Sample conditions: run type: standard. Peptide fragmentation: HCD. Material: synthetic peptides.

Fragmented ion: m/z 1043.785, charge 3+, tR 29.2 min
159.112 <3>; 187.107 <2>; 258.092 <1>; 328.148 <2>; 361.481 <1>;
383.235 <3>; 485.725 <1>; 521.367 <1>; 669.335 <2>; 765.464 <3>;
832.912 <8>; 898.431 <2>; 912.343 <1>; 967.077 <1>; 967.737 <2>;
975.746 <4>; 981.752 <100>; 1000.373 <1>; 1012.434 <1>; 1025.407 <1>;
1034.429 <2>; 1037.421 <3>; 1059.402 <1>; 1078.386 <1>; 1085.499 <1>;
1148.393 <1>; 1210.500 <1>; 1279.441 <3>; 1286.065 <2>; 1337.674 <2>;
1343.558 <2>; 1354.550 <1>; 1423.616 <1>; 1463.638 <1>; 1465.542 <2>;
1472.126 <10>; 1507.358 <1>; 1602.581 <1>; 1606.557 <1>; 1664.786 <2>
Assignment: SVPC[Carbamidomethyl]DSNEANEMMPETPTGDSDPQPAPKK
Match confidence: good
Calculated mass: 3128.3373 Da
Backbone bonds with an ion: 8 of 28
Peak identities:
159.11	a2
187.11	b2
328.15	PET internal
383.24	y7 2+
669.34	y13 2+
765.46	y7
832.91	y16 2+
898.43	y17 2+
981.75	y27 3+
1085.50	y20 2+
1286.07	y24 2+
1337.67	y13
1423.62	y26 2+
1463.64	y27-NH3 2+
1465.54	b13
1472.13	y27 2+
1664.79	y16